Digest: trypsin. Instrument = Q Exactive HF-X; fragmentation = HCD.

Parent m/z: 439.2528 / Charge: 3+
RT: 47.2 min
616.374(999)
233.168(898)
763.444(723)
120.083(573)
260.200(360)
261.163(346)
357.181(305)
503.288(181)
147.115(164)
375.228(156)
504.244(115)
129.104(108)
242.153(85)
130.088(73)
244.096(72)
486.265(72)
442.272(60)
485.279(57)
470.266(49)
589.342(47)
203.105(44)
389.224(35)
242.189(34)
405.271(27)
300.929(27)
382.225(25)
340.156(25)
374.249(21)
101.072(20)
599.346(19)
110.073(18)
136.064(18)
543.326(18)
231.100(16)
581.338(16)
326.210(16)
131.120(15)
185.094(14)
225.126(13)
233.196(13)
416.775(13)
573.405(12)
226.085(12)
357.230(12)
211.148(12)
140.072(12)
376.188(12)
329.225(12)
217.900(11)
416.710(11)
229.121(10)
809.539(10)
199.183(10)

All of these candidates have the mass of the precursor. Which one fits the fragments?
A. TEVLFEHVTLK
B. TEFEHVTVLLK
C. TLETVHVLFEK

Option B.

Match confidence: confident, 98%
Assigned peaks: 110.073 [imm H] | 120.083 [imm F] | 129.104 [y_1-18] | 130.088 [y_1-17] | 147.115 [y_1] | 203.105 [a_2] | 231.100 [b_2] | 242.189 [y_2-18] | 260.200 [y_2] | 405.271 [y_7^2+] | 543.326 [y_9^2+] | 573.405 [y_5] | 809.539 [y_7]